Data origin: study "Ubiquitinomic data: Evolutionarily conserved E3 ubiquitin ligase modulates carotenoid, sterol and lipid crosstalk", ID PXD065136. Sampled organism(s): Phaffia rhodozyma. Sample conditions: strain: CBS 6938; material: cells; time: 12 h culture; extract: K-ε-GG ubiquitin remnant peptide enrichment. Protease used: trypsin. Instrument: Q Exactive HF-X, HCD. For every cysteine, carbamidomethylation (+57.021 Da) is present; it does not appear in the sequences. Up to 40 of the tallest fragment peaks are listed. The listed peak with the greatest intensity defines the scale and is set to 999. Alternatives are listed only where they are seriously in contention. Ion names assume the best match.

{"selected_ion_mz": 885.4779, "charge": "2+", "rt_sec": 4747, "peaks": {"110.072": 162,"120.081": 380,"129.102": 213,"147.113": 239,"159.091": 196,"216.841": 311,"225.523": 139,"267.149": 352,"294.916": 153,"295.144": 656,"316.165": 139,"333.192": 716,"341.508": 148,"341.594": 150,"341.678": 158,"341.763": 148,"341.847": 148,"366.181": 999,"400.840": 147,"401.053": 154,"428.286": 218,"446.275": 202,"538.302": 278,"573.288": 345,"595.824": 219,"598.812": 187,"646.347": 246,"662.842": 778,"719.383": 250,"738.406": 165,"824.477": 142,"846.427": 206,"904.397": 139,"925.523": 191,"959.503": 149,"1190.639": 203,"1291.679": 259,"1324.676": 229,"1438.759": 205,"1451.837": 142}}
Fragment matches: 147.11 y1 +K; 333.19 y2 +W; 446.28 y3 +I; 824.48 y6 +HLQ; 925.52 y7 +T; 1190.64 y9 +HQ; 595.82 y9^2; 1291.68 y10 +T; 646.35 y10^2; 738.41 y12^2 +AI; 295.14 b2 +FF; 366.18 b3 +A; 598.81 b10^2; 1324.68 b11 +Q; 662.84 b11^2; 719.38 b12^2 +I; 129.10 y1-H2O; 316.17 y2-NH3; 267.15 a2; 110.07 H immonium; 120.08 F immonium; 159.09 W immonium
Possible identities:
#1 FFAITHQTHLQIWK: confident, 99%
Intensity explained: 68%
Protein: WD40-repeat-containing subunit of the 18S rRNA processing complex (A0A0F7SH59)
Species: Phaffia rhodozyma
Order taken from the database: H6-Q7, H9-L10